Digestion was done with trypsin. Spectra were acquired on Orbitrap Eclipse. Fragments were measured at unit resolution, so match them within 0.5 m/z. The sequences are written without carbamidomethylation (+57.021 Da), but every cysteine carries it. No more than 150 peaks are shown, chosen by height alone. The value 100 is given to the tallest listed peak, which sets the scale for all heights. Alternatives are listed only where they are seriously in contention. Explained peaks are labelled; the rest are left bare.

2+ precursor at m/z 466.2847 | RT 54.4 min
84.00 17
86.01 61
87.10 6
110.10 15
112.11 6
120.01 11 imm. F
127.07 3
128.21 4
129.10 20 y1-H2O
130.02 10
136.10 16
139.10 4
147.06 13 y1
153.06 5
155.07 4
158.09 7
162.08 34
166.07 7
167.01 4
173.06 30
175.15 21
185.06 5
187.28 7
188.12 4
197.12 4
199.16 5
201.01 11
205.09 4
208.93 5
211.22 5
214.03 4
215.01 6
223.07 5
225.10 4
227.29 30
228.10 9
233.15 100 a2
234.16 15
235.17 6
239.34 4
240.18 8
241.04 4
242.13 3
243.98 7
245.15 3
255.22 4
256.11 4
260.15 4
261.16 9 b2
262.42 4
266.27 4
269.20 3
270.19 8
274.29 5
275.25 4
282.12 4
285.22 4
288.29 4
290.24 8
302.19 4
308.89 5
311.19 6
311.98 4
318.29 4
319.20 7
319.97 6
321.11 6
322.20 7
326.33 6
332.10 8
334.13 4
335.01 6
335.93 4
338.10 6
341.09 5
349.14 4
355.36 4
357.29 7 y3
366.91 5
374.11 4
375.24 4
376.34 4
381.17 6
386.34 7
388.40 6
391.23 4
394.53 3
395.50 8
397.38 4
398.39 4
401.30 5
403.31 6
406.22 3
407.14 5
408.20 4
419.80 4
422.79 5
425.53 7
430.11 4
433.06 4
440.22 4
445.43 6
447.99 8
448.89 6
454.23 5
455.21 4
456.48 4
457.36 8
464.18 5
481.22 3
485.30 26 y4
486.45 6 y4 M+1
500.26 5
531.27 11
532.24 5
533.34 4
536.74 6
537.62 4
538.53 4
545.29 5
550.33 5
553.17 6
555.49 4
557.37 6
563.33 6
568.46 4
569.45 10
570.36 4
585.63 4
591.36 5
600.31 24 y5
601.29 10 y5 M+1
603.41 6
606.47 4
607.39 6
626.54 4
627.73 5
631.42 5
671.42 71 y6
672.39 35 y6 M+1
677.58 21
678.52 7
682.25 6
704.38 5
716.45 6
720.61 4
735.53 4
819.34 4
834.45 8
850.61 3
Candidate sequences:
  LFADKIPK [very strong]
PTMs: none; Monoisotopic mass: 930.5539 Da; Error: +1.1 ppm; Matched intensity: 26%; Backbone bonds with an ion: 5 of 7; Precursor neutral mass: 930.555 Da; Residues whose order the peaks leave open: L1-F2, I6-P7